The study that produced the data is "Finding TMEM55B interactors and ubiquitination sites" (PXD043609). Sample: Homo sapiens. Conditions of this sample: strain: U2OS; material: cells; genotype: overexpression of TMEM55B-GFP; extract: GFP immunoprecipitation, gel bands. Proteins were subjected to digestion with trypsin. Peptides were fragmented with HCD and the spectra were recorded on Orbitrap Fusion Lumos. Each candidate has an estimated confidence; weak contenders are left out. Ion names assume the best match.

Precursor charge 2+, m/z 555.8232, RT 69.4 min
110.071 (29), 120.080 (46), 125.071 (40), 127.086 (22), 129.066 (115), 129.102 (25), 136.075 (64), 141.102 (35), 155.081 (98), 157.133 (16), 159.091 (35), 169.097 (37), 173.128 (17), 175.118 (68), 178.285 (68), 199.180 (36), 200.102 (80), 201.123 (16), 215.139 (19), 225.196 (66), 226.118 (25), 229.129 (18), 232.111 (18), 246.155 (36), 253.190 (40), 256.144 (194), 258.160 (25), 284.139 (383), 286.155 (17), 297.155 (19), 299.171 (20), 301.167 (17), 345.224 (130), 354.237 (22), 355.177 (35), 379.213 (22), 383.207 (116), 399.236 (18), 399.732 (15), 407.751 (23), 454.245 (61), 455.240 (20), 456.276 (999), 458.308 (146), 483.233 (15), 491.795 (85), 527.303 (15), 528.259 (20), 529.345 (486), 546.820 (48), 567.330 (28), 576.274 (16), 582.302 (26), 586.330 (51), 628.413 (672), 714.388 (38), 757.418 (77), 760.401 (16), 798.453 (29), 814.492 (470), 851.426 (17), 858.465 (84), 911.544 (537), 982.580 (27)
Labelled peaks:
ion	m/z
b(2)+	129.066
int. AP-CO	141.102
imm W	159.091
int. AP	169.097
y(1)+	175.118
b(3)+	200.102
y(2)-NH3+	229.129
y(2)+	246.155
int. PW-CO	256.144
int. WV-CO	258.160
int. PW	284.139
int. WV	286.155
b(4)+	297.155
y(3)+	345.224
int. APW	355.177
int. PWV	383.207
y(7)-NH3++	399.236
y(7)++	407.751
int. APWV	454.245
a(5)+	455.240
y(8)++	456.276
y(4)+	458.308
b(5)+	483.233
y(9)++	491.795
y(5)+	529.345
p-H2O++	546.820
int. PWVAL	567.330
b(6)+	582.302
y(6)+	628.413
y(7)+	814.492
y(8)+	911.544
y(9)+	982.580
Peptide: GAAPWVALVAR
Match probability: 99%
PTMs: none
Elemental formula: C52H83N15O12
Theoretical neutral mass: 1109.6346 Da
Precursor mass error: -2.4 ppm
Share of listed intensity explained: 82%
Bonds covered: 9 of 10
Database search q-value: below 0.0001
Observed mass: 1109.632 Da